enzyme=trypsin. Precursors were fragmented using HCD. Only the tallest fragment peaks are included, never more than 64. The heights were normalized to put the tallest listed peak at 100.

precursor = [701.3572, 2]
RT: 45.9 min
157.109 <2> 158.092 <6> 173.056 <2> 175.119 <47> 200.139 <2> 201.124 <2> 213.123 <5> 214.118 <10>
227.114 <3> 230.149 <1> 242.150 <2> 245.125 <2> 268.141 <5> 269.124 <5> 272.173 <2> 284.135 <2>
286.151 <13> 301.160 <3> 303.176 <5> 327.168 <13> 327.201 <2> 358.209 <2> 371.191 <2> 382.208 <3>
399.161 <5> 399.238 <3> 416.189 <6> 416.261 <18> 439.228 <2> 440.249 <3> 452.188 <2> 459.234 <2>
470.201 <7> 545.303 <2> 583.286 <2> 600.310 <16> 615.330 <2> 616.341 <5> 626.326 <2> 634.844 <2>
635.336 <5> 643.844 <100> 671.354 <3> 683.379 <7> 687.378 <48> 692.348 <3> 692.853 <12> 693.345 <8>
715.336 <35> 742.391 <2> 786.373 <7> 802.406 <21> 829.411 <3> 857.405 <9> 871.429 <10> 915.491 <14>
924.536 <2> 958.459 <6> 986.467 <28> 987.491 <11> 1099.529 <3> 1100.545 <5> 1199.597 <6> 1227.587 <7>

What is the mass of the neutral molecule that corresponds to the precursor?
1400.700 Da. Working: subtract the proton mass 1.00728 from the m/z, then multiply by 2.

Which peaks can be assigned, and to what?
157.109 = y1-H2O, 158.092 = y1-NH3, 173.056 = b2, 175.119 = y1, 242.150 = int(LQ), 286.151 = y2-NH3, 301.160 = int(GSR), 303.176 = y2, 371.191 = int(ELQ), 399.161 = b4-NH3, 399.238 = y3-NH3, 416.189 = b4, 416.261 = y3, 470.201 = b5-NH3, 545.303 = y4, 583.286 = b6-NH3, 600.310 = b6, 615.330 = y11++, 616.341 = y5, 634.844 = y12-H2O++, 635.336 = y12-NH3++, 643.844 = y12++, 687.378 = y6, 692.348 = precursor-H2O++, 715.336 = b7, 786.373 = b8, 802.406 = y7, 829.411 = a9, 857.405 = b9, 915.491 = y8, 1099.529 = b11, 1199.597 = a12, 1227.587 = b12

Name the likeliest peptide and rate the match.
{"DGSRALDAAELQR": "99%"}

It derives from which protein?
EF-hand domain-containing protein (A0A9L0RI54), residues 179 to 191 (not unique: other genes encoding it, 2).

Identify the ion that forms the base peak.
Identity of m/z 643.844: y12++ - the last 12 residues (GSRALDAAELQR), charge 2+.

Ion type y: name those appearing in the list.
y1, y2, y3, y4, y5, y6, y7, y8, y11 and y12.

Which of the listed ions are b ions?
b2, b4, b6, b7, b8, b9, b11 and b12.